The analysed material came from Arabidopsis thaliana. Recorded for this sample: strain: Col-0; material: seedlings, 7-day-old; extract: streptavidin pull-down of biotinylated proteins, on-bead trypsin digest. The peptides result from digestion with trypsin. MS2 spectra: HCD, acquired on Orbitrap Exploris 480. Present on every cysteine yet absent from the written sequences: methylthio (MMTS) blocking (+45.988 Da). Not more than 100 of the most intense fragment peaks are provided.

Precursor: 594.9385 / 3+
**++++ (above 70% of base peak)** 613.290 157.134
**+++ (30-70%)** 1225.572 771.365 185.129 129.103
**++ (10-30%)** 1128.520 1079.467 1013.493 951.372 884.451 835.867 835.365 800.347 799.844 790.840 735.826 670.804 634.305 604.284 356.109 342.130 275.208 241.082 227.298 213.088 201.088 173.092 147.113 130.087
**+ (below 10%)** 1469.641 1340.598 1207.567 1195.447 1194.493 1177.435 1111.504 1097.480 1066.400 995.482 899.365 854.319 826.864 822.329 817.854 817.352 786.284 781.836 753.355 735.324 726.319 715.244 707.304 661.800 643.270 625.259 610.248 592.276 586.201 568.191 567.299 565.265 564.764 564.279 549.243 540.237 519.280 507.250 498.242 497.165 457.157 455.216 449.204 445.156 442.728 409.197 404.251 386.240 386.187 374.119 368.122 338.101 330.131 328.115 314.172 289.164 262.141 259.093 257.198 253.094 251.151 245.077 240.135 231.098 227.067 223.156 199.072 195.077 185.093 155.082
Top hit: LAEEDPDEIHDDEKK (prob. 99%)
Modifications: none | Share of listed intensity explained: 87% | Cleavages seen: 14 of 14 | Measured neutral mass: 1781.794 Da
Peak labels:
* 147.11 = y1
* 275.21 = y2
* 404.25 = y3
* 519.28 = y4
* 634.31 = y5
* 771.37 = y6
* 386.19 = y6++
* 884.45 = y7
* 442.73 = y7++
* 1013.49 = y8
* 507.25 = y8++
* 1128.52 = y9
* 564.76 = y9++
* 1225.57 = y10
* 613.29 = y10++
* 1340.60 = y11
* 670.80 = y11++
* 1469.64 = y12
* 735.32 = y12++
* 799.84 = y13++
* 835.37 = y14++
* 185.13 = b2
* 314.17 = b3
* 899.37 = b8
* 129.10 = y1-H2O
* 130.09 = y1-NH3
* 257.20 = y2-H2O
* 386.24 = y3-H2O
* 753.36 = y6-H2O
* 995.48 = y8-H2O
* 498.24 = y8-H2O++
* 1207.57 = y10-H2O
* 604.28 = y10-H2O++
* 661.80 = y11-H2O++
* 726.32 = y12-H2O++
* 790.84 = y13-H2O++
* 540.24 = b5-H2O
* 157.13 = a2
* 173.09 = int(AE-CO)
* 185.09 = int(DP-CO)
* 201.09 = int(AE)
* 213.09 = int(DP)
* 223.16 = int(IH-CO)
* 227.07 = int(ED-H2O)
* 231.10 = int(EE-CO)
* 241.08 = int(EE-H2O)
* 245.08 = int(ED)
* 251.15 = int(IH)
* 253.09 = int(HD)
* 259.09 = int(EE)
* 328.12 = int(DPD)
* 330.13 = int(AEE)
* 342.13 = int(EDP)
* 356.11 = int(EED-H2O)
* 368.12 = int(HDD)
* 374.12 = int(EED)
* 445.16 = int(AEED)
* 455.22 = int(PDEI)
* 457.16 = int(EDPD)
* 497.17 = int(HDDE)
* 592.28 = int(PDEIH)
* 707.30 = int(PDEIHD)
* 565.27 = y9++ M+1
* 735.83 = y12++ M+1
* 800.35 = y13++ M+1
* 835.87 = y14++ M+1